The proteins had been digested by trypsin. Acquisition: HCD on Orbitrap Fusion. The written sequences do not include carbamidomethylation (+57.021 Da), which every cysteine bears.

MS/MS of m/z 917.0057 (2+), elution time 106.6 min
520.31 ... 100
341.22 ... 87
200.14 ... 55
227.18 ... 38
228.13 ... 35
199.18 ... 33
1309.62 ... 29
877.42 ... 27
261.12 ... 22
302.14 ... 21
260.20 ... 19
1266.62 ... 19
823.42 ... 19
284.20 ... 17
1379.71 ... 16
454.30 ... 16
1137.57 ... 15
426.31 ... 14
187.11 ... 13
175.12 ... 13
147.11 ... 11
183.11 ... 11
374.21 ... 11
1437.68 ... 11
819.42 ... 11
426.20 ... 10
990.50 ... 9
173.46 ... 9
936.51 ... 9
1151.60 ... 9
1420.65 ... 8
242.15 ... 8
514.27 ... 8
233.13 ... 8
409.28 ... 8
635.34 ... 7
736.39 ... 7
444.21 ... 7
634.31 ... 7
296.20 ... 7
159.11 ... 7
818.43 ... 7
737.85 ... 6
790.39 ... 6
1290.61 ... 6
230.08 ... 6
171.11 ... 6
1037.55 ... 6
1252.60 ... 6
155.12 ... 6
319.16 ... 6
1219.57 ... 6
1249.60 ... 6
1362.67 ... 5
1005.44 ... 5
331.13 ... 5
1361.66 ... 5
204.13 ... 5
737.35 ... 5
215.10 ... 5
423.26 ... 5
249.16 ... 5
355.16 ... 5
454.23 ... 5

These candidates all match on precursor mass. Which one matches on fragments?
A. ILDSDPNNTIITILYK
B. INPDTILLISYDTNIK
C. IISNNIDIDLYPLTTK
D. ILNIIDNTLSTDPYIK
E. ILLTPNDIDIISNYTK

Selected: D, ILNIIDNTLSTDPYIK.

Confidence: 0.99
Labelled peaks:
147.11	y1 +K
260.20	y2 +I
423.26	y3 +Y
520.31	y4 +P
635.34	y5 +D
736.39	y6 +T
823.42	y7 +S
936.51	y8 +L
1037.55	y9 +T
1151.60	y10 +N
1266.62	y11 +D
1379.71	y12 +I
227.18	b2 +IL
341.22	b3 +N
454.30	b4 +I
1249.60	y11-NH3
1362.67	y12-NH3
199.18	a2
426.31	a4
200.14	internal LN-CO
228.13	internal LN
230.08	internal DN
233.13	internal PY-CO
261.12	internal PY
331.13	internal DNT
374.21	internal PYI
444.21	internal IDNT
Another precursor seems to contribute: LGILQGDFISFETHTR, charge 2, m/z 917.48; its peaks: b2 171.11, y1 175.12, b3 284.20, y4 514.27, y6 790.39, y7 877.42, y8 990.50, y9 1137.57, y10 1252.60, y11 1309.62, y12 1437.68